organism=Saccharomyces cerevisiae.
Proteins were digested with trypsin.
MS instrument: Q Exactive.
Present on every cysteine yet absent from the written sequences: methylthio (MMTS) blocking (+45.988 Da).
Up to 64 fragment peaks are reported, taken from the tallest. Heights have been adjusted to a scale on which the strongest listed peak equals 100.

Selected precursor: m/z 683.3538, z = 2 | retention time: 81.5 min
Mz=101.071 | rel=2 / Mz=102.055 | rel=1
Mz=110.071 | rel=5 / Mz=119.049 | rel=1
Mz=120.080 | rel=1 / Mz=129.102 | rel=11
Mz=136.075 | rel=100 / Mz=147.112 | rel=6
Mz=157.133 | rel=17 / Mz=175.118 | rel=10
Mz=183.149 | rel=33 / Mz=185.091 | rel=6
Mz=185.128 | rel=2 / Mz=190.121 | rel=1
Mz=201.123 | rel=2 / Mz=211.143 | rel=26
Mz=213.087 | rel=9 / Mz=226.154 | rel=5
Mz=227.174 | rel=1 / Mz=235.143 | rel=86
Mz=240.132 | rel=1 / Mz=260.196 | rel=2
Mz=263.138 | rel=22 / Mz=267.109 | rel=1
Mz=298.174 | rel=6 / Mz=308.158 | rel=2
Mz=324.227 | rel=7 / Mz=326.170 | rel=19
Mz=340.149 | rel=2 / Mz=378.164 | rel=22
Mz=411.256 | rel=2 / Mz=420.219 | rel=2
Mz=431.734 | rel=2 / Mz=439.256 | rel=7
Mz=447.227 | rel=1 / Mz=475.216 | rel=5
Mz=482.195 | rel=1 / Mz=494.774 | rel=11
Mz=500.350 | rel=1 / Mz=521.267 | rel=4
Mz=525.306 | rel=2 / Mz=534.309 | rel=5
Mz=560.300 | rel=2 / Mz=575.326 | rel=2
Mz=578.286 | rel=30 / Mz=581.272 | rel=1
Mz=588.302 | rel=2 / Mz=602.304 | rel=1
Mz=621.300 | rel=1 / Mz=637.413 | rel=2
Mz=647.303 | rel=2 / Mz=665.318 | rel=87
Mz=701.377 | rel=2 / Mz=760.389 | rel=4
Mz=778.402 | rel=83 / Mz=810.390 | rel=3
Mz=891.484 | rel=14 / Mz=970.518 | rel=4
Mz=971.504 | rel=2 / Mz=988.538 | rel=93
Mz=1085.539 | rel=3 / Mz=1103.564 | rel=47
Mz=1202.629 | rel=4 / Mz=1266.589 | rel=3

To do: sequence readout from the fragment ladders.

The 2+ precursor at m/z 683.3538 corresponds to a neutral mass of 1364.693 Da.

y series, read from the C-terminus, beginning at water plus a proton (19.018):
y1 175.118: +156.100 = R
y(n) 420.219: +245.101 = perhaps M + N (order unknown)
y(n) 521.267: +101.048 = T
y(n) 578.286: +57.019 = G
y(n) 665.318: +87.032 = S
y(n) 778.402: +113.084 = L/I
y(n) 891.484: +113.082 = L/I
y(n) 988.538: +97.054 = P
y(n) 1103.564: +115.026 = D
y(n) 1202.629: +99.065 = V
From the last y ion to the intact peptide (MH+): 163.07 = Y

b ladder as read from the N-terminus, with a proton (1.007) as the base:
b2 263.138: +262.131 = perhaps V + Y (order unknown)
b3 378.164: +115.026 = D
b4 475.216: +97.052 = P
b5 588.302: +113.086 = L/I
b6 701.377: +113.075 = L/I

What the steps support is YVDPLLSGT(245.101 Da)R; they leave the rest open. L = Leu or Ile.

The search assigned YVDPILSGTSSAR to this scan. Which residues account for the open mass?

245.101 Da is SSA, whose residues add up to 245.101.
The whole peptide comes to 1364.694 Da, against 1364.693 measured.

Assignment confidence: firm, 99%
Peak annotations:
mz,ion
136.075,Y immonium
175.118,y1
183.149,int(PI-28)
185.091,int(DP-28)
201.123,int(LS)
211.143,int(PI)
213.087,int(DP)
227.174,int(IL)
235.143,a2
263.138,b2
324.227,int(PIL)
326.170,int(DPI)
378.164,b3
411.256,int(PILS)
420.219,y4
439.256,int(DPIL)
475.216,b4
494.774,y10^2+
521.267,y5
578.286,y6
588.302,b5
647.303,y7-18
665.318,y7
701.377,b6
760.389,y8-18
778.402,y8
891.484,y9
971.504,y10-17
988.538,y10
1103.564,y11
1202.629,y12